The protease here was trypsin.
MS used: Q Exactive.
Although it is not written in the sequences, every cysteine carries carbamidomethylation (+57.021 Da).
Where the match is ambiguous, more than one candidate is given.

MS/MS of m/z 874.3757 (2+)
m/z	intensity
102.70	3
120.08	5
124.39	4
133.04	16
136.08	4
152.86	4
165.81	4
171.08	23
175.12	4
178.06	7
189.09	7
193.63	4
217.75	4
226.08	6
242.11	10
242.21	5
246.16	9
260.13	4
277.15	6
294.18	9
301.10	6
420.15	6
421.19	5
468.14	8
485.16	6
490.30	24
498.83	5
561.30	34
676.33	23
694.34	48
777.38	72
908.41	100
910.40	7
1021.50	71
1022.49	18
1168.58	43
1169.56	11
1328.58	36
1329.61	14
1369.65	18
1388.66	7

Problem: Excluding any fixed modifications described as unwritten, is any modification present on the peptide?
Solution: No.

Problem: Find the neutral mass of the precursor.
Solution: 1746.737 Da, calculated as (m/z − 1.00728) × 2.

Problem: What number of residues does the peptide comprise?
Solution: 15 residues long.

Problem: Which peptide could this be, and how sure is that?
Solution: TSACCFLMTDSEVAR
Confidence: 0.99
Also possible: none

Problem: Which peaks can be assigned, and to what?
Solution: 120.08 -> imm. F | 133.04 -> imm. C(cam) | 171.08 -> b2-H2O+ | 175.12 -> y1+ | 189.09 -> b2+ | 242.11 -> b3-H2O+ | 246.16 -> y2+ | 260.13 -> b3+ | 420.15 -> b4+ | 468.14 -> internal CCF | 561.30 -> y5+ | 676.33 -> y6+ | 777.38 -> y7+ | 908.41 -> y8+ | 1021.50 -> y9+ | 1168.58 -> y10+ | 1328.58 -> y11+